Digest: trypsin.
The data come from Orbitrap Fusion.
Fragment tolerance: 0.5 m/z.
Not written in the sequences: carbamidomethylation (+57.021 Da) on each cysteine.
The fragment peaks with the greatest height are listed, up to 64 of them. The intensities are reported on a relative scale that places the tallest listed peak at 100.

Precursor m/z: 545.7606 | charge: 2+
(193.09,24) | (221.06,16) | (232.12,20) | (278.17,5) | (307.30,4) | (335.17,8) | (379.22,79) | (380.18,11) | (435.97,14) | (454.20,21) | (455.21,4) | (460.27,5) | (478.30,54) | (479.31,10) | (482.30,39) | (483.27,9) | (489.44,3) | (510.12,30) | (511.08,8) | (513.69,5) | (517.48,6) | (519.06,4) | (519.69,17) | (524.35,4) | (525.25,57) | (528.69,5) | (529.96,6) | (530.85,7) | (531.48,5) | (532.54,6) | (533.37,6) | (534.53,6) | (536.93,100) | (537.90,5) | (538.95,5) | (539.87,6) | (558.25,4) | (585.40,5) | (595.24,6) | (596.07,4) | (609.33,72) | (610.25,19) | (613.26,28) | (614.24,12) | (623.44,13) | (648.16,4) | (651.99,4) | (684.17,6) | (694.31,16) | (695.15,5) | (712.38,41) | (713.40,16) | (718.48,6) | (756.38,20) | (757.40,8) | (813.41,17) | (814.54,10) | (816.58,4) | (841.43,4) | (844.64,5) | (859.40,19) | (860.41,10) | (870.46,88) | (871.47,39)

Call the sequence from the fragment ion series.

The precursor appears at m/z 545.7606 with charge 2+; its neutral mass is 1089.507 Da.

y series from the C-terminal end, starting value H2O + H+ (19.018):
y2 232.12: +213.10 = a gap that may be G + R, or N + V (this step gives no order)
y3 379.22: +147.10 = F
y4 478.30: +99.08 = V
y5 609.33: +131.03 = M
y6 756.38: +147.05 = F
y7 813.41: +57.03 = G
y8 870.46: +57.05 = G
MH+ minus the last y ion: 220.05 = a gap that may be G + Y (this step gives no order)

Beginning at a proton (1.007), read the b ions from the N-terminus:
b2 221.06: +220.05 = a gap that may be G + Y (this step gives no order)
b3 278.17: +57.11 = G
b4 335.17: +57.00 = G
b5 482.30: +147.13 = F
b6 613.26: +130.96 = M
b7 712.38: +99.12 = V
b8 859.40: +147.02 = F
Last b ion to whole peptide (MH+, less water): 213.10 = a gap that may be G + R, or N + V (this step gives no order)

Combined: {220.05}GGFMVF{213.10}. These steps give only the mass of each gap.

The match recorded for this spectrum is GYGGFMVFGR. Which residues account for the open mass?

220.05 Da is GY, whose residues add up to 220.085.
213.10 Da is GR, whose residues add up to 213.123.
Its calculated mass is 1089.507 Da, and the precursor gives 1089.507.

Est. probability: 0.99
Explained peaks:
a2 193.09
b2 221.06
y2 232.12
b3 278.17
b4 335.17
y3 379.22
y3 isotope 380.18
y8 2+ 435.97
a5 454.20
y4-H2O 460.27
y4 478.30
y4 isotope 479.31
b5 482.30
b5 isotope 483.27
precursor-H2O 2+ 536.93
b6-H2O 595.24
y5 609.33
y5 isotope 610.25
b6 613.26
b6 isotope 614.24
b7-H2O 694.31
b7-H2O isotope 695.15
b7 712.38
b7 isotope 713.40
y6 756.38
y6 isotope 757.40
y7 813.41
y7 isotope 814.54
b8-H2O 841.43
b8 859.40
b8 isotope 860.41
y8 870.46
y8 isotope 871.47